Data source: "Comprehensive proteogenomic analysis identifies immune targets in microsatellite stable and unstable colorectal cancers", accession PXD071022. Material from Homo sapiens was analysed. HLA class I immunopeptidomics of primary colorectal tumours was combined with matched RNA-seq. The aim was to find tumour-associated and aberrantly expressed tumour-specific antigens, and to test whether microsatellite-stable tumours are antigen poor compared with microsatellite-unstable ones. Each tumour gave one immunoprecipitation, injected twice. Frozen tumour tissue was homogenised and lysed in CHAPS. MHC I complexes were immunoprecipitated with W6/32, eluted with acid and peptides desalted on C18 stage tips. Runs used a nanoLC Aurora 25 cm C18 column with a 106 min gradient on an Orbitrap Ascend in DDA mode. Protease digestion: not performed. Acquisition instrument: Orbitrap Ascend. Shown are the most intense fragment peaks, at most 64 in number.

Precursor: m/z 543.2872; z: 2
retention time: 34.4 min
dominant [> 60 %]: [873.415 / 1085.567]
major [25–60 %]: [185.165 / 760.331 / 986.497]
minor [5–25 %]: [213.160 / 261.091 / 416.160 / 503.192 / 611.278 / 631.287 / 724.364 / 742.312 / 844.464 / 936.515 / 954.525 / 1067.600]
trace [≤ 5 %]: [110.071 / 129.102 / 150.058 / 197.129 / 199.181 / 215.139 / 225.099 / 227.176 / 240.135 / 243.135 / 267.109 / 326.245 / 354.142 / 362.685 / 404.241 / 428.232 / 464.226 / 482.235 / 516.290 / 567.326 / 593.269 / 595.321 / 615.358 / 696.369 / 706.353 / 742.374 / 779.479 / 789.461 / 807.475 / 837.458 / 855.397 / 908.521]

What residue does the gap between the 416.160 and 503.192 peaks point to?
For a gap of 87.032, the match is serine (S), with residue mass 87.032.

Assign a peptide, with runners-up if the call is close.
{"VLIEKSHEM": "confident, 99%"}

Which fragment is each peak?
- y(1), 150.06
- y(3), 416.16
- y(4), 503.19
- y(5), 631.29
- y(6), 760.33
- y(7), 873.42
- y(8), 986.50
- b(2), 213.16
- b(3), 326.25
- b(7), 807.48
- b(7)++, 404.24
- b(8), 936.52
- y(2)-H2O, 261.09
- y(7)-H2O, 855.40
- b(7)-H2O, 789.46
- a(2), 185.17
- a(7), 779.48
- a(8), 908.52
- prec, 1085.57
- internal-LI-CO, 199.18
- internal-IE-CO, 215.14
- internal-SH, 225.10
- internal-LI, 227.18
- internal-IE, 243.14
- internal-HE, 267.11
- internal-SHE, 354.14
- internal-EKSH, 482.24
- imm H, 110.07

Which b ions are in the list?
b2, b3, b7 and b8.